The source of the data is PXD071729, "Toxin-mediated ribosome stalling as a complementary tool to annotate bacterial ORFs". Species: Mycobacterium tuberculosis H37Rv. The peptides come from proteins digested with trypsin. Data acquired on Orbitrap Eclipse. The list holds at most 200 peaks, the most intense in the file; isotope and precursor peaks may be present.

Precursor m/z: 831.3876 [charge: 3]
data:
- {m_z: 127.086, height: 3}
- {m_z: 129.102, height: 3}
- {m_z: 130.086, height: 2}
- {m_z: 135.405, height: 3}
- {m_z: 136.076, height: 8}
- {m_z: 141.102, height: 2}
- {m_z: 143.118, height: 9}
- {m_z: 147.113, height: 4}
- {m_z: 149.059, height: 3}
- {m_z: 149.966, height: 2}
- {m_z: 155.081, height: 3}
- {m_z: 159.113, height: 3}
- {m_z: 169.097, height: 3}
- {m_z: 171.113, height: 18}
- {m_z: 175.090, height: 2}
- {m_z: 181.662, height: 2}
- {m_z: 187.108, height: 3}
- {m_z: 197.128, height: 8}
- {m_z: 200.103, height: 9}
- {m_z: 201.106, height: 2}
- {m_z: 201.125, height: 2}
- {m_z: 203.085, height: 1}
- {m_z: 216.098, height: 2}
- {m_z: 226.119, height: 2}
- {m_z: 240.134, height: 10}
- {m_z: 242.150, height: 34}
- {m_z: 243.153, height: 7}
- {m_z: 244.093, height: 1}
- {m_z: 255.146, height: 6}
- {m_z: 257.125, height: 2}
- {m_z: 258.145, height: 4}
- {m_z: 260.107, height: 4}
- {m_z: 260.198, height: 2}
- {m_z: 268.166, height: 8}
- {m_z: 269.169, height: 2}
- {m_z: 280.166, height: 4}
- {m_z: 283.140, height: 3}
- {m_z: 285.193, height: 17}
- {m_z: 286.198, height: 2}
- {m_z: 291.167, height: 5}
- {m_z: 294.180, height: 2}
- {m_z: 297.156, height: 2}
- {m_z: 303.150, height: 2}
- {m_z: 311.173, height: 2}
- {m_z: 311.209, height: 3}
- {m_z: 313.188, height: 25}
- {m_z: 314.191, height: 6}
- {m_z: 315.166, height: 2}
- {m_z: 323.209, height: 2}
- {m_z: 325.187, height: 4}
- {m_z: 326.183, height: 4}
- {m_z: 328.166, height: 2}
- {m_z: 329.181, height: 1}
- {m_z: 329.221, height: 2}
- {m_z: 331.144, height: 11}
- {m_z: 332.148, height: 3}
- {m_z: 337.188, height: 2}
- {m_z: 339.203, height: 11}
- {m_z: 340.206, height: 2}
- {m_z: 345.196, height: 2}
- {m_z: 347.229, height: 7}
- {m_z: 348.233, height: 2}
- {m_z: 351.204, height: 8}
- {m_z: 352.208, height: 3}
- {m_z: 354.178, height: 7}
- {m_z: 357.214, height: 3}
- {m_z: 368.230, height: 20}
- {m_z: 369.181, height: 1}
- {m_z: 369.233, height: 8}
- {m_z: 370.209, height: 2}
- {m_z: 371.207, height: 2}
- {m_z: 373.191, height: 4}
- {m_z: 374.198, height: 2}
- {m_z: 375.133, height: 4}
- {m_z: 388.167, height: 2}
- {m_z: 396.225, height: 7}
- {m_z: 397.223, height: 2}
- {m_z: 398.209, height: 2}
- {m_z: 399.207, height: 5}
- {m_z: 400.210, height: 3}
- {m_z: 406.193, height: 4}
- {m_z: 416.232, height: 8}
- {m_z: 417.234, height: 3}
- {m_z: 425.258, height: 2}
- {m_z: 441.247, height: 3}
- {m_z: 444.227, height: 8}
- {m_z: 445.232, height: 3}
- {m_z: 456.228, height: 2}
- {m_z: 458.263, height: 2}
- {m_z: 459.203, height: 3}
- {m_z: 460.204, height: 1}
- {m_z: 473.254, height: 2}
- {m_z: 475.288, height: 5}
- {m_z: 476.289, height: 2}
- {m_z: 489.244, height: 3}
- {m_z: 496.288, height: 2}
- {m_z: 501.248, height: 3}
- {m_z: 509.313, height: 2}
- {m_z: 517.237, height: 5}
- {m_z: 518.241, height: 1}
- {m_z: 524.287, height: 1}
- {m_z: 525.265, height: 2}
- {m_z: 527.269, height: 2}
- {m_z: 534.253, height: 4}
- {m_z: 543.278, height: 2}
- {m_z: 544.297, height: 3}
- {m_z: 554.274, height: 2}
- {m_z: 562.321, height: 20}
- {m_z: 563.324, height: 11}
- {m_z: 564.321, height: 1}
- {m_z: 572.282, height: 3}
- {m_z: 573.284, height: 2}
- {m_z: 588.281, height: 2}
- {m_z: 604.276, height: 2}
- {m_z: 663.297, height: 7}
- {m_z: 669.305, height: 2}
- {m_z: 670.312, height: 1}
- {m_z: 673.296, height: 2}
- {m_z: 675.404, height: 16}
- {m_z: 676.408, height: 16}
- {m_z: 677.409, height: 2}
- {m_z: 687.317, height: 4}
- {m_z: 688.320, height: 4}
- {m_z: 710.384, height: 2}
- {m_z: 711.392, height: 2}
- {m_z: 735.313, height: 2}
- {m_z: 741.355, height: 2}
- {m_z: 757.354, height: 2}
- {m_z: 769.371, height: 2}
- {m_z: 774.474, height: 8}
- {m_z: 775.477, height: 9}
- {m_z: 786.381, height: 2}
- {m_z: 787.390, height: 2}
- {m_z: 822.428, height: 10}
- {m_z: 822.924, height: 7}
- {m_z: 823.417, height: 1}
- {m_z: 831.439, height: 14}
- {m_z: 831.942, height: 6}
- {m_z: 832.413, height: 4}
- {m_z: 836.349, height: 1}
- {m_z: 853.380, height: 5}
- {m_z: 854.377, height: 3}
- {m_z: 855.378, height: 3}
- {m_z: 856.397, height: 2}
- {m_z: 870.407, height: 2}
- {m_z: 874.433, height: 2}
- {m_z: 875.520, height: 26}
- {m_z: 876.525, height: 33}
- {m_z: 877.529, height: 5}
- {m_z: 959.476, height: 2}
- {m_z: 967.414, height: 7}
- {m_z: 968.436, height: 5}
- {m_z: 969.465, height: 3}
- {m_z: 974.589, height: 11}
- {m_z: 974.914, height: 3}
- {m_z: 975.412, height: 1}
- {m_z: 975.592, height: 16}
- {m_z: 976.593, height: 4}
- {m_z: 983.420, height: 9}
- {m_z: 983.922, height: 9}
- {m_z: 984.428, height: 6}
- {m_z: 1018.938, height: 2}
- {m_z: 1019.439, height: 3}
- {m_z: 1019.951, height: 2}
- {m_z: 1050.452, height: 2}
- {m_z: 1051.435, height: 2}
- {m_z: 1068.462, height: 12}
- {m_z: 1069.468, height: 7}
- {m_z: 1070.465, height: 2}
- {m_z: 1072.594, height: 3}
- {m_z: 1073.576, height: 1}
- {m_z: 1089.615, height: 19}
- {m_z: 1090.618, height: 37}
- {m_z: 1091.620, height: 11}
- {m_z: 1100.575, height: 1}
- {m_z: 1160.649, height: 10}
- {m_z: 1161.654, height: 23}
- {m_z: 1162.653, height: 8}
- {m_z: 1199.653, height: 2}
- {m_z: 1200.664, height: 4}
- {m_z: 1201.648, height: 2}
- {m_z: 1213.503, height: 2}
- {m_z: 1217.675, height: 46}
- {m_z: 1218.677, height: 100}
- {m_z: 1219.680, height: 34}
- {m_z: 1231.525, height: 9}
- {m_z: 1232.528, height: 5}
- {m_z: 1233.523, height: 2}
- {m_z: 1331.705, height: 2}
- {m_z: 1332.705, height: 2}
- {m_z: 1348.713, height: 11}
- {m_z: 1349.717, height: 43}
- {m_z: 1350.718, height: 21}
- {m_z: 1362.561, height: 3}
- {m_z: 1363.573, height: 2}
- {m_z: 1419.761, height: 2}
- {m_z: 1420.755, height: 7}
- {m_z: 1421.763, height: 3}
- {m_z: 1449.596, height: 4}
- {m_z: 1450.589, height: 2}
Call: GISVVAPAGGAYSMYTNW[Trp->Kynurenin]EQDGSK
Confidence: good
Mods: oxidation to kynurenine on W18
Error: +3.4 ppm
Matched intensity: 15%
Source protein: MPT51/MPB51 antigen (mpt51, P9WQN7)
Location: 91-114
Fragment assignments: 147.113 y1+, 291.167 y3+, 406.193 y4+, 534.253 y5+, 663.297 y6+, 967.414 y8+, 1068.462 y9+, 1231.525 y10+, 1362.561 y11+, 1449.596 y12+, 983.420 y18++, 1018.938 y19++, 171.113 b2+, 258.145 b3+, 357.214 b4+, 129.102 y1-H2O+, 130.086 y1-NH3+, 836.349 y7-NH3+, 1050.452 y9-H2O+, 1051.435 y9-NH3+, 1213.503 y10-H2O+, 240.134 b3-H2O+, 339.203 b4-H2O+, 509.313 b6-H2O+, 143.118 a2+, 329.221 a4+, 136.076 Imm-Y, 340.206 b4-H2O+ iso1, 983.922 y18++ iso1, 984.428 y18++ iso2, 1019.439 y19++ iso1, 1069.468 y9+ iso1, 1070.465 y9+ iso2, 1232.528 y10+ iso1, 1233.523 y10+ iso2, 1363.573 y11+ iso1, 1450.589 y12+ iso1